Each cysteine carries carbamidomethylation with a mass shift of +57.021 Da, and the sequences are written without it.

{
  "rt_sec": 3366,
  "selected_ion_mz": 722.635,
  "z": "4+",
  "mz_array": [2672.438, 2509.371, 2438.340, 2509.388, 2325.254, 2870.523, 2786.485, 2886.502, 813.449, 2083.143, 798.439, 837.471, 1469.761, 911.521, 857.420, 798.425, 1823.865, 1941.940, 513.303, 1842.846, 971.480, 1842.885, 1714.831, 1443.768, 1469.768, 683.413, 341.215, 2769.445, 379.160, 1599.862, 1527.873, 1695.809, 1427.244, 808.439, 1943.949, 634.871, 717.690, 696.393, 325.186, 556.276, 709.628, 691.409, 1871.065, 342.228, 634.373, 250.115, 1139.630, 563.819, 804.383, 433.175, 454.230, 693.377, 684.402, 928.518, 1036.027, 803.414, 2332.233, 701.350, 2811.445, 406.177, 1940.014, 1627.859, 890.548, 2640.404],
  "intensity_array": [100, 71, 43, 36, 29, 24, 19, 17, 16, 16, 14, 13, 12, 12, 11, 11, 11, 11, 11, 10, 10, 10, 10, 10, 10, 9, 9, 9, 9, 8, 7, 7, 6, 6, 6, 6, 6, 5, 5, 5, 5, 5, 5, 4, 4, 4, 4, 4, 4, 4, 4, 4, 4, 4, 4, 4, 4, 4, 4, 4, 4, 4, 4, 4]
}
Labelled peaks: 341.22 y3 +PPK | 513.30 y5 +TA | 683.41 y7 +GL | 798.44 y8 +D | 911.52 y9 +L | 1139.63 y11 +EV | 634.37 y12^2 +K | 1527.87 y14 +FI | 1871.07 y17 +KQS | 2083.14 y19 +PD | 2325.25 y21 +NQ | 2438.34 y22 +L | 813.45 y22^3 | 2509.37 y23 +A | 2672.44 y24 +Y | 2786.49 y25 +N | 379.16 b3 +TNY | 2769.45 y25-NH3 | 433.18 b4-NH3 | 556.28 internal-PDKQS | 634.87 y12^2 isotope
Best hit: TNYALNQPDKQSFIKEVLDGLTAPPK
Estimated confidence: near certain, 99%
Mods: none | Calculated monoisotopic mass: 2886.5127 Da | Neutral mass: 2886.511 Da

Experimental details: Biological source: Chryseobacterium nematophagum. Recorded for this sample: material: culture supernatant (secreted proteins); time: overnight culture; extract: TCA precipitation. Enzymatic digestion was performed using trypsin. Run on timsTOF HT.